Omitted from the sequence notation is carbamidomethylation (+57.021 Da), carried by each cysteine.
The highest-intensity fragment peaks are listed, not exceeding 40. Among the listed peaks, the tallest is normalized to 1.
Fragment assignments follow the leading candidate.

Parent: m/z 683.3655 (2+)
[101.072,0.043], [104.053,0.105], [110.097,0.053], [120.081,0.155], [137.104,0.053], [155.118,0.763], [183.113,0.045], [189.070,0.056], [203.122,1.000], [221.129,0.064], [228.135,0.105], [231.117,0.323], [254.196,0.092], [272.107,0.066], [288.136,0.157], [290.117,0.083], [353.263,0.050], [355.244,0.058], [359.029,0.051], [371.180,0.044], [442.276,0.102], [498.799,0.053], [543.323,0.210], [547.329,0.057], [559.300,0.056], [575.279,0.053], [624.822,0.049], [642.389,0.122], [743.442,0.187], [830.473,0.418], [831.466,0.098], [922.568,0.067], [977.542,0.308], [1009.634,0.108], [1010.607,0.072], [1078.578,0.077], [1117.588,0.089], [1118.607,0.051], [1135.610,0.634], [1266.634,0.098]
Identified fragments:
254.196 y2
355.244 y3
442.276 y4
543.323 y5
642.389 y6
743.442 y7
830.473 y8
977.542 y9
1078.578 y10
1135.610 y11
1266.634 y12
231.117 b2
288.136 b3
1117.588 y11-18
559.300 y11-18^2
624.822 y12-18^2
371.180 b4-18
203.122 a2
189.070 internal MG
272.107 internal MGT-18
290.117 internal MGT
104.053 imm M
120.081 imm F
Interpretation: VMGTFSTVTSTVK[Label:13C(6)15N(2)] (confidence 0.99)
Mods: a heavy SILAC label on K13
Formula: C53[13C]6H100N12[15N]2O20S
Mass error: +4.6 ppm
Cleavages seen: 11 of 12
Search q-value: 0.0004
Protein: Signal recognition particle receptor subunit alpha (SRPRA, P08240)
Species: Homo sapiens

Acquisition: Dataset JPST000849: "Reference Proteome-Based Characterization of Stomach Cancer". The sample comes from Homo sapiens. The sample: strain: MKN-45; material: cells; health: stomach cancer; fraction: fraction 7. Cleavage enzyme: trypsin. Fragmentation: HCD; instrument: Q Exactive.